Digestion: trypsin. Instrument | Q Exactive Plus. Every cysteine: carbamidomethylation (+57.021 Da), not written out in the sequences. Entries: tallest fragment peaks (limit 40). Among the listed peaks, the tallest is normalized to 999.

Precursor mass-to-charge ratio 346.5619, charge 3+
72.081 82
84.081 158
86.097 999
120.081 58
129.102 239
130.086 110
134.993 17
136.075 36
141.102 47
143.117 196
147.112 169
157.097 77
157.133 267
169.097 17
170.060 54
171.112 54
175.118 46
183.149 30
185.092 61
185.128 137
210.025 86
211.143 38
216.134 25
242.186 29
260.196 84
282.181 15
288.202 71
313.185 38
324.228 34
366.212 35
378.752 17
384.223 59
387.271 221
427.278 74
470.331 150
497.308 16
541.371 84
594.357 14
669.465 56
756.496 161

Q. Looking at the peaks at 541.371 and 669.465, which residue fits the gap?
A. gap=128.094; residue=lysine (K); residue mass=128.095

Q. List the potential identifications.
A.
- IAPSKAPILK [firm, 99%]

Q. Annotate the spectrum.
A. K-NH3 immonium (84.081), L/I immonium (86.097), y1-H2O (129.102), y1-NH3 (130.086), AP-CO internal (141.102), y1 (147.112), PS-CO internal (157.097), a2 (157.133), AP internal (169.097), PI-CO internal (183.149), PS internal (185.092), b2 (185.128), PI internal (211.143), SK internal (216.134), y2-H2O (242.186), y2 (260.196), b3 (282.181), PSK internal (313.185), PIL internal (324.228), y7++ (378.752), APSK internal (384.223), y8++ (427.278), y4 (470.331), b5 (497.308), y5 (541.371), PSKAPI internal (594.357), y6 (669.465), y7 (756.496)